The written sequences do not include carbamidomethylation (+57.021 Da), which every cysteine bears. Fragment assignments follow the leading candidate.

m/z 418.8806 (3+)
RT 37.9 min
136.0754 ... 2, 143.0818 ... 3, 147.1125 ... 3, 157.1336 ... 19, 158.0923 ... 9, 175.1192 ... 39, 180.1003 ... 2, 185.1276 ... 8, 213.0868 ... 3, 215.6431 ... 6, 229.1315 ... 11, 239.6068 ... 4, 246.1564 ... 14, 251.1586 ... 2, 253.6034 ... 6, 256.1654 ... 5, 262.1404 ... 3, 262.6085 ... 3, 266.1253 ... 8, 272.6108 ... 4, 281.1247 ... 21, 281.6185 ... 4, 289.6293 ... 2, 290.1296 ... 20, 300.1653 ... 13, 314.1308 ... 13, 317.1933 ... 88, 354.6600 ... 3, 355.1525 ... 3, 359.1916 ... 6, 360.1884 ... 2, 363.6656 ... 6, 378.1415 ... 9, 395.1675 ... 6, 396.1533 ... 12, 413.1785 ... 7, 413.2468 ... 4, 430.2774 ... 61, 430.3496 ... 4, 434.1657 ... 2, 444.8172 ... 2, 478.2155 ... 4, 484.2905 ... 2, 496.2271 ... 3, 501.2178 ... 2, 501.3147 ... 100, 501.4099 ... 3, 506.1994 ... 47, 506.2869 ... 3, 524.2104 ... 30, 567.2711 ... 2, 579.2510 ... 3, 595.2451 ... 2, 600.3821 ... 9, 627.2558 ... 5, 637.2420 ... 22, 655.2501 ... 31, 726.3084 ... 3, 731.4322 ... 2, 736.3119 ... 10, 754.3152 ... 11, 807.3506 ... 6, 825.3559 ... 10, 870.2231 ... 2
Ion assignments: 175.1192 y1; 246.1564 y2; 317.1933 y3; 430.2774 y4; 215.6431 y4 2+; 501.3147 y5; 251.1586 y5 2+; 600.3821 y6; 396.1533 b3; 524.2104 b4; 262.6085 b4 2+; 655.2501 b5; 754.3152 b6; 825.3559 b7; 413.1785 b7 2+; 158.0923 y1-NH3; 229.1315 y2-NH3; 300.1653 y3-NH3; 413.2468 y4-NH3; 484.2905 y5-NH3; 378.1415 b3-H2O; 506.1994 b4-H2O; 253.6034 b4-H2O 2+; 637.2420 b5-H2O; 736.3119 b6-H2O; 807.3506 b7-H2O; 627.2558 a5; 143.0818 int. AA; 157.1336 int. AI-CO; 185.1276 int. AI; 256.1654 int. AIA; 266.1253 int. HQ; 395.1675 int. EHQ
What it could be:
1. EEHQMVAIAAR, probability 99%
Modifications: none | Chemical formula: C52H87N17O17S | Mass error: +1.0 ppm | Bond coverage: 8 of 10 | Residues the ladder does not order: E1-H3

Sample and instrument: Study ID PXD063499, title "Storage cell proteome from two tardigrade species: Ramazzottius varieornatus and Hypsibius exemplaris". The study covers Ramazzottius varieornatus and Hypsibius exemplaris. Experimental condition: material: storage cells; treatment: starved 48 h. Proteins were cut into peptides with trypsin. Setup: Orbitrap Exploris 480, HCD.